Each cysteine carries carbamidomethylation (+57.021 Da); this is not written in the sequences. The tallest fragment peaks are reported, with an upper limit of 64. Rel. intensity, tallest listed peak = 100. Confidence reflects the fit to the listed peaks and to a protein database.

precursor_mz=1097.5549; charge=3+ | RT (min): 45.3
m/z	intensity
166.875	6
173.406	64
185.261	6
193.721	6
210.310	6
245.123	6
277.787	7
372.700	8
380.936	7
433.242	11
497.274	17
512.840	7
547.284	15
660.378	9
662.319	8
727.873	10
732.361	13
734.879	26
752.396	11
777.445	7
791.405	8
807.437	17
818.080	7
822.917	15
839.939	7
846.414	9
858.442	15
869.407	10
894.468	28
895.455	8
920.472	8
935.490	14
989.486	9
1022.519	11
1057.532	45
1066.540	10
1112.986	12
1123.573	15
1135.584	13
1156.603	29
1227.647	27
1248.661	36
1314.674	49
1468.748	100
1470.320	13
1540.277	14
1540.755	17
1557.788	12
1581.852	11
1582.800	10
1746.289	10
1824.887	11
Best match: LSQPAPSPTAANLPDTTASGVSAVYSFLNSQAK
Confidence: high, 90%
Other possibilities: none close
Matched intensity: 37%
Bond coverage: 12 of 32
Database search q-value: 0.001
Source protein: Bacterial extracellular solute-binding protein (FEAC_09250, A0A0D8FVB3)
Residues: 202-234
Organism: Ferrimicrobium acidiphilum
Neutral mass: 3289.643 Da
Residues whose order the peaks leave open: L1-A5, P6-N12, P14-A18, S19-V21, F27-L28, S30-K33
Assignments: 433.24 [y4]; 547.28 [y5]; 807.44 [y7]; 894.47 [y8]; 1057.53 [y9]; 1156.60 [y10]; 1227.65 [y11]; 1314.67 [y12]; 1557.79 [y15]; 497.27 [b5]; 1135.58 [b12]; 1248.66 [b13]; 1540.76 [y15-NH3]

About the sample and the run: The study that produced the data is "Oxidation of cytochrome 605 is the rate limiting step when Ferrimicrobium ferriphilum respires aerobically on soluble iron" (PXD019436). Species sampled: Ferrimicrobium acidiphilum DSM 19497. The enzyme used for digestion was trypsin. Acquisition details: instrument Orbitrap Fusion, fragmentation HCD.